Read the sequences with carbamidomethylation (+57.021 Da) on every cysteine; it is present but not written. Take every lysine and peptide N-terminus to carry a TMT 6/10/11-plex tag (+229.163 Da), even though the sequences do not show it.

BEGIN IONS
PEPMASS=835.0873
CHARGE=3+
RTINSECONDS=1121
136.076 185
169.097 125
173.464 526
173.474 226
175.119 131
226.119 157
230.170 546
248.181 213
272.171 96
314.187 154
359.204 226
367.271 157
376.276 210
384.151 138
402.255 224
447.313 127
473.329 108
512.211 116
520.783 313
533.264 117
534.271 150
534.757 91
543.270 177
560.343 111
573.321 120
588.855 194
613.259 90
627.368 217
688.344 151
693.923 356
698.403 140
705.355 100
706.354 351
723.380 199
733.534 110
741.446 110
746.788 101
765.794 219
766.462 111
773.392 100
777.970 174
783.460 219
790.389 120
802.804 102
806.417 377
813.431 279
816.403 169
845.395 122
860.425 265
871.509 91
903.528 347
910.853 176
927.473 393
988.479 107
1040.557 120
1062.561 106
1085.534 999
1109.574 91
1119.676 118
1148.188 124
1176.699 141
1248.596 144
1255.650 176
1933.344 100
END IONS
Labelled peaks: 175.119 [y1], 359.204 [y3], 773.392 [y7], 860.425 [y8], 988.479 [y9], 1085.534 [y10], 543.270 [y10^2], 1248.596 [y11], 402.255 [b2], 627.368 [b4], 698.403 [b5], 813.431 [b6], 927.473 [b7], 1040.557 [b8], 1255.650 [b10], 534.757 [y10-NH3^2], 1109.574 [b9-H2O], 136.076 [Imm-Y], 230.170 [whole tag]
Best candidate: TAPQADNLSQYPQSGTQQPSR
Confidence in the match: high
Formula: C102[13C]4H168N31[15N]O38
Precursor error: +3.9 ppm
Matched intensity: 37%
Backbone bonds with an ion: 13 of 20
Protein match: RNA polymerase II degradation factor 1 (CTHT_0035110, G0S6P4)
Protein's organism: Chaetomium thermophilum

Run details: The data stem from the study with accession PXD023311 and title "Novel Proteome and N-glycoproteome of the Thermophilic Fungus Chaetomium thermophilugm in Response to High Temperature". In terms of species, the sample is from Thermochaetoides thermophila. Experimental condition: strain: CGMCC 3.17990; material: mycelium; medium: CCM medium; time: 3 days growth; temperature: 30, 50 and 55 °C mixed in one TMT set; fraction: 2. The peptides come from proteins digested with trypsin. MS instrument: Q Exactive Plus | fragmentation: HCD.